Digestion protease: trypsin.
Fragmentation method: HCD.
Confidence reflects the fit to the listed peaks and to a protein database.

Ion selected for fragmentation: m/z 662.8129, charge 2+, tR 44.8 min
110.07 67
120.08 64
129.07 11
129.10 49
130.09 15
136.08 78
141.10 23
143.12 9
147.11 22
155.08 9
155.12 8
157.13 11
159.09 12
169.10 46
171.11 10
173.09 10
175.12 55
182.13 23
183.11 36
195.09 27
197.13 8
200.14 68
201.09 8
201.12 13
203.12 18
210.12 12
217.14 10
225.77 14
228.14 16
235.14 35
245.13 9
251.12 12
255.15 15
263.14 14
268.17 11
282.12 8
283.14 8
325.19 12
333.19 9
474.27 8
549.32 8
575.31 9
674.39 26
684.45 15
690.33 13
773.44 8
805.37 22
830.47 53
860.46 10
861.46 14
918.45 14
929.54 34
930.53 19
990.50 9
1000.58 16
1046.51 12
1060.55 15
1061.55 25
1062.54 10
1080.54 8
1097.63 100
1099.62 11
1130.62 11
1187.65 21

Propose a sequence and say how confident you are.
FMQIDDLESAR
Chance of being right: 99%

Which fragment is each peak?
175.12 = y1, 333.19 = y3, 575.31 = y5, 805.37 = y7, 918.45 = y8, 1046.51 = y9, 251.12 = a2, 120.08 = Imm-F

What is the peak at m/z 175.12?
m/z 175.12: y1, the last residue (R), charge 1+.

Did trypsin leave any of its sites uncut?
There are none.